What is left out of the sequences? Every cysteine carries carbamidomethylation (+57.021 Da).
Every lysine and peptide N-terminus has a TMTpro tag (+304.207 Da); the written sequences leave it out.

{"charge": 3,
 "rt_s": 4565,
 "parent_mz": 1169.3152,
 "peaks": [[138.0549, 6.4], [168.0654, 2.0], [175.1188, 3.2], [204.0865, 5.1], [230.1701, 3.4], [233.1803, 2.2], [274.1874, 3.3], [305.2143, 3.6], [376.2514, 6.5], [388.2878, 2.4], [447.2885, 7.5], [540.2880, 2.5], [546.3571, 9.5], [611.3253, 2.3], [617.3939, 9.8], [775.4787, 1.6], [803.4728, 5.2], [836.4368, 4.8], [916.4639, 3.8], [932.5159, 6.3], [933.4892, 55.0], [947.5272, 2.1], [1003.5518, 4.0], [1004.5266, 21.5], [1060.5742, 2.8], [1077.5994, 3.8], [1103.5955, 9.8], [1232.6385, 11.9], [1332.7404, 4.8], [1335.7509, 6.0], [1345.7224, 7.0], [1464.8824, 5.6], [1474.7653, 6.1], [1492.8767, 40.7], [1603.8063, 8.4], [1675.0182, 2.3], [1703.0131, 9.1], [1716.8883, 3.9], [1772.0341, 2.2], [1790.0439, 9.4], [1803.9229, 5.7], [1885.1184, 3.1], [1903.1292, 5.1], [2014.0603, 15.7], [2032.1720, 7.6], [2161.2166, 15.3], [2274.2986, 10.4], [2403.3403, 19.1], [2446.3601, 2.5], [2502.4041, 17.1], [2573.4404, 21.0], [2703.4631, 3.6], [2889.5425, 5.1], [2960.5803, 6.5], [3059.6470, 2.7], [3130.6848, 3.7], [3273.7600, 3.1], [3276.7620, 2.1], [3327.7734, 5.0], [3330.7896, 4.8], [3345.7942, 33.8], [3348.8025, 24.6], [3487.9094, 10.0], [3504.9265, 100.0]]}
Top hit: AAVAWEAGKPLSIEEIEVAPPQAHEVR (confidence 99%)
Formula: C146[13C]14H255N37[15N]4O46
Calculated monoisotopic mass: 3504.9226 Da
Cleavages seen: 23 of 26
Residues whose order the peaks leave open: P10-L11, P21-Q22, H24-E25
Interpreted peaks:
175.12	y(1)
274.19	y(2)
305.21	intact tag
376.25	b(1)
447.29	b(2)
540.29	y(4)
546.36	b(3)
611.33	y(5)
617.39	b(4)
775.48	a(5)
803.47	b(5)
836.44	y(7)
916.46	y(8)-NH3
932.52	b(6)
933.49	y(8)
1003.55	b(7)
1004.53	y(9)
1060.57	b(8)
1103.60	y(10)
1232.64	y(11)
1335.75	b(20)++
1345.72	y(12)
1464.88	a(9)
1474.77	y(13)
1492.88	b(9)
1603.81	y(14)
1675.02	a(11)
1703.01	b(11)
1716.89	y(15)
1772.03	b(12)-H2O
1790.04	b(12)
1803.92	y(16)
1885.12	b(13)-H2O
1903.13	b(13)
2014.06	y(18)
2032.17	b(14)
2161.22	b(15)
2274.30	b(16)
2403.34	b(17)
2446.36	y(19)
2502.40	b(18)
2573.44	b(19)
2703.46	y(22)
2889.54	y(23)
2960.58	y(24)
3059.65	y(25)
3130.68	y(26)

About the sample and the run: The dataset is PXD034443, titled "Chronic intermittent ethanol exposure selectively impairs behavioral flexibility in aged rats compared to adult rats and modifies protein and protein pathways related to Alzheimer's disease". Sample organism: Rattus norvegicus. Experimental condition: material: hippocampus; time: aged (70 weeks old at start); tmt mix: ethanol gavage and water gavage rats; fraction: 1. Proteolysis was carried out with trypsin. The experiment used Q Exactive HF as its mass spectrometer.